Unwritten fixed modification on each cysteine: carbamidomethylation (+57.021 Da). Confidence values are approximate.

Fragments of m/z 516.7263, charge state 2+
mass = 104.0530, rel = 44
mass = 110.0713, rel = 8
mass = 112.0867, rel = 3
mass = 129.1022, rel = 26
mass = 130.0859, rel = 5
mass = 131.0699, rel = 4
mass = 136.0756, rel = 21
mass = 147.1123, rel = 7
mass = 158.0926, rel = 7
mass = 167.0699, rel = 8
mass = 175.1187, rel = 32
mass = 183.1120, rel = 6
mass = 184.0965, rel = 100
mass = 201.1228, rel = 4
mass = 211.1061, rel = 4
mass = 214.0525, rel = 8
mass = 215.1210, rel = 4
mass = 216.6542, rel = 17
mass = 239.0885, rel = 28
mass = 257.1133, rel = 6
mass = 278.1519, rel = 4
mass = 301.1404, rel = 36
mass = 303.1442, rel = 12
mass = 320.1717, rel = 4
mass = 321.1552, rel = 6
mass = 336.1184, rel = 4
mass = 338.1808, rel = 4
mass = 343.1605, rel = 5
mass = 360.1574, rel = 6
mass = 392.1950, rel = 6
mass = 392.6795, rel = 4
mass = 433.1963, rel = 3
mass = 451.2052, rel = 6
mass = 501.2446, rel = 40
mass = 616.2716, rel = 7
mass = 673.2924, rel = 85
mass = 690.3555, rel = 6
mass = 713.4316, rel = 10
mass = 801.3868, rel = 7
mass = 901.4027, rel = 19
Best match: MK[Succinyl]GDYYR
Chance of being right: 99%
Molecular formula: C45H65N11O15S; Error: -0.2 ppm; Share of listed intensity explained: 47%
Interpreted peaks:
104.0530	immonium M
112.0867	immonium R-NH3
136.0756	immonium Y
158.0926	y1-NH3+
175.1187	y1+
320.1717	y2-H2O+
321.1552	y2-NH3+
336.1184	internal-GDY
338.1808	y2+
360.1574	b2+
451.2052	y6++
501.2446	y3+
616.2716	y4+
673.2924	y5+
901.4027	y6+

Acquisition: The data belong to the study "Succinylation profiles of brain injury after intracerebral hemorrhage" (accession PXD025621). organism=Mus musculus. Sample details: strain: C57BL/6; material: brain tissue; treatment: sham (saline injection); time: 3 days after surgery; extract: succinyllysine-enriched peptides. enzyme=trypsin. Instrument: Q Exactive HF; fragmentation: HCD.